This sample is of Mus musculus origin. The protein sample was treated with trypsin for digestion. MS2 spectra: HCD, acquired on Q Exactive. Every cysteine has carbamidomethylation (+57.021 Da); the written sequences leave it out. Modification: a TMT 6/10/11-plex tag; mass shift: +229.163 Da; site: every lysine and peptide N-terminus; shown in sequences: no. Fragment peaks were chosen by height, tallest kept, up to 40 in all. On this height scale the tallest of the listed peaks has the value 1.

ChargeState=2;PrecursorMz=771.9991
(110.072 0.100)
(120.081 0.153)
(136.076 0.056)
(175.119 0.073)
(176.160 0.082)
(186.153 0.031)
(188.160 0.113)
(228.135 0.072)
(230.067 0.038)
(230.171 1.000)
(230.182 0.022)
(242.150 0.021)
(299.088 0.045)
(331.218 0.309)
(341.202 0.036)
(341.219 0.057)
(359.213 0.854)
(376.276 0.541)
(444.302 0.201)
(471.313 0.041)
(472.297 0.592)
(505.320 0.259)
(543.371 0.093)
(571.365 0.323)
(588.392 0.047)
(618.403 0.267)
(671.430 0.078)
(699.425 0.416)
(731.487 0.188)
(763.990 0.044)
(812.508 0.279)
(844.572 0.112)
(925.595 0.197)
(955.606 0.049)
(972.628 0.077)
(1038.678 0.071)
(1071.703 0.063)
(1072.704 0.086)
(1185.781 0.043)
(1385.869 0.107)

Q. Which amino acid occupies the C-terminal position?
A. Lysine, symbol K.

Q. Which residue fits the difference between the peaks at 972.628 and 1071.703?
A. Between the peaks lies a gap of 99.075, matching valine (V), for which the residue mass is 99.068.

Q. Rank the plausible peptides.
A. EIVQLLLEK, 0.99

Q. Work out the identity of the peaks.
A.
228.135: int VQ
230.171: intact tag
242.150: int QL
331.218: a1
341.219: int IVQ
359.213: b1
376.276: y1
444.302: a2
472.297: b2
505.320: y2
543.371: a3
571.365: b3
618.403: y3
671.430: a4
699.425: b4
731.487: y4
812.508: b5
844.572: y5
925.595: b6
955.606: y6-NH3
972.628: y6
1038.678: b7
1071.703: y7

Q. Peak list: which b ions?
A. b1, b2, b3, b4, b5, b6 and b7.